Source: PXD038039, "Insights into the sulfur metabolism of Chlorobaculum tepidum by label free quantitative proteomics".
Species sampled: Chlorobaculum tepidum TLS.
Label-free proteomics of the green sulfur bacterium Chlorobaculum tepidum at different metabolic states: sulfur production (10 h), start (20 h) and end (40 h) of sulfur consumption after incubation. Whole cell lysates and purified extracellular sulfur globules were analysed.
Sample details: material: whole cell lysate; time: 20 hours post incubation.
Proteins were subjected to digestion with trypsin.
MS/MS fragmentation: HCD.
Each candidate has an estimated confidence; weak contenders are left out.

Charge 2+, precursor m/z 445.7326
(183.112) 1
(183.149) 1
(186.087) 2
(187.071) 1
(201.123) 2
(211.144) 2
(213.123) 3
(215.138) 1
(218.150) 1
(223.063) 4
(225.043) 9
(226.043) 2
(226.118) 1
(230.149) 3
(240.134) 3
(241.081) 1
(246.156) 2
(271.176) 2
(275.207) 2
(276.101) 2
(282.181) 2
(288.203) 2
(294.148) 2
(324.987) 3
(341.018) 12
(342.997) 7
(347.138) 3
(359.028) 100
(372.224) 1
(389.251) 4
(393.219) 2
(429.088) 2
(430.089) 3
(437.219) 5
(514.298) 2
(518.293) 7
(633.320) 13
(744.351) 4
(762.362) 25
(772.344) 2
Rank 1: KEDETLR (very high)
Mods: none
Molecular formula: C36H63N11O15
Theoretical neutral mass: 889.4505 Da
Precursor error: +0.2 ppm
Bonds covered: 5 of 6
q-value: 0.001
Source protein: Protein RecA (recA, O52393)
Protein positions: 323-329
Taxon: Chlorobaculum tepidum
Precursor neutral mass: 889.451 Da
Peptide ends: one end was not made by the enzyme
Stretches of unproven order: L6-R7
Marked peaks: 230.15 a2, 240.13 b2-H2O, 271.18 y2-NH3, 288.20 y2, 372.22 y3-NH3, 389.25 y3, 437.22 precursor-NH3(2+), 518.29 y4, 633.32 y5, 744.35 y6-H2O, 762.36 y6